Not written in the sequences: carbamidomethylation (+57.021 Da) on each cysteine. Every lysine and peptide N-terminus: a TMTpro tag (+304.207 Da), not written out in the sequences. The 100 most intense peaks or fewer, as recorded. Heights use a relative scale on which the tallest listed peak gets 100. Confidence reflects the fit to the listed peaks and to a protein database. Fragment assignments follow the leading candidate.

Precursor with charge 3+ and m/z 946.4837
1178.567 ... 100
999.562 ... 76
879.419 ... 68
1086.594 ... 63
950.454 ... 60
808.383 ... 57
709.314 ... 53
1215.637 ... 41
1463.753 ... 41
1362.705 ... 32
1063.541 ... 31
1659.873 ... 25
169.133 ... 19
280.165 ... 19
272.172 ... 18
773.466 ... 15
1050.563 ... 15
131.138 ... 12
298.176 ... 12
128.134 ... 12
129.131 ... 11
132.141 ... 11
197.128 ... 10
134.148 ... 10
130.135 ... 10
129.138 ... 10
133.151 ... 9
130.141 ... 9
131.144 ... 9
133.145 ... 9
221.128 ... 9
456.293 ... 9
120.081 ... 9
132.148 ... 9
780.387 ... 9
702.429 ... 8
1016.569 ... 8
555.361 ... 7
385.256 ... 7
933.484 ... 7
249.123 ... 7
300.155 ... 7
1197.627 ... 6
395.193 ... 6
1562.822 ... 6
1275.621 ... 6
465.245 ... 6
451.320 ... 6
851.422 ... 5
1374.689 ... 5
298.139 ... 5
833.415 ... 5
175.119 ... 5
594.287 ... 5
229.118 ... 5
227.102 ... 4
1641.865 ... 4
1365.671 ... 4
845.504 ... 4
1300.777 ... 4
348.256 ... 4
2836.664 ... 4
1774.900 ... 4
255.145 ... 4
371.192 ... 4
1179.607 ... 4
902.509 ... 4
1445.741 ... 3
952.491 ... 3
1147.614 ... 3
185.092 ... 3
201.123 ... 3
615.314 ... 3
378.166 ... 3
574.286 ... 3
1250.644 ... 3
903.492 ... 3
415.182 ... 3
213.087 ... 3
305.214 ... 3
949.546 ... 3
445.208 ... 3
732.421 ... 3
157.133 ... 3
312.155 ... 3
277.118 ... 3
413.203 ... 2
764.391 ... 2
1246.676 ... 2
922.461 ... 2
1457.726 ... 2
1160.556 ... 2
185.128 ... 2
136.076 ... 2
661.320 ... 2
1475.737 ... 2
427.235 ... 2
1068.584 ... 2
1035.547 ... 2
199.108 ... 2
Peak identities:
immonium F: 120.081
reporter ion: 128.134
reporter ion: 129.131
reporter ion: 129.138
reporter ion: 130.135
reporter ion: 130.141
reporter ion: 131.138
reporter ion: 131.144
reporter ion: 132.141
reporter ion: 132.148
reporter ion: 133.145
reporter ion: 133.151
reporter ion: 134.148
int. AL-CO: 157.133
int. PV-CO: 169.133
y1: 175.119
int. SP: 185.092
int. AL: 185.128
int. PV: 197.128
int. PE-CO: 199.108
int. VT: 201.123
int. DP: 213.087
int. TF-CO: 221.128
int. PE: 227.102
int. LD: 229.118
int. TF: 249.123
y2-NH3: 255.145
y2: 272.172
int. FE: 277.118
int. PVT-H2O: 280.165
int. PEA: 298.139
int. PVT: 298.176
int. ALD: 300.155
cleaved tag: 305.214
int. DPV: 312.155
int. AALD: 371.192
int. TFE: 378.166
y3: 385.256
int. DPVT: 413.203
int. EDVA: 415.182
int. PEAF: 445.208
y4: 456.293
b1: 465.245
y5: 555.361
int. PVTFE: 574.286
b2: 594.287
int. PEAFVA: 615.314
int. PVTFES: 661.320
y6: 702.429
b3: 709.314
y7: 773.466
a4: 780.387
b4: 808.383
a5: 851.422
b5: 879.419
y8: 902.509
a6: 922.461
b6: 950.454
y9: 999.562
a7: 1035.547
b7: 1063.541
y10-H2O: 1068.584
y10: 1086.594
b8-H2O: 1160.556
b8: 1178.567
y11-H2O: 1197.627
y11: 1215.637
b9: 1275.621
y12: 1362.705
b10: 1374.689
y13-H2O: 1445.741
b11-H2O: 1457.726
y13: 1463.753
b11: 1475.737
y14: 1562.822
y15-H2O: 1641.865
y15: 1659.873
y16: 1774.900
Candidate: CEDVAALDPVTFESPEAFVALPR
Probability correct: 99%
Modified residues: only the fixed ones; Monoisotopic mass: 2836.4278 Da; Error: +0.5 ppm; Intensity explained: 92%; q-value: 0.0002; Observed mass: 2836.429 Da; Order not shown by the fragments: none

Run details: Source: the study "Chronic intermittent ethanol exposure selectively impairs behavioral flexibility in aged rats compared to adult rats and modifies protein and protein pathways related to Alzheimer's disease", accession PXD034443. The sample was taken from Rattus norvegicus. The sample: material: hippocampus; time: aged (70 weeks old at start); tmt mix: ethanol gavage and water gavage rats; fraction: 17. Digestion: trypsin. The instrument in this experiment was Q Exactive HF.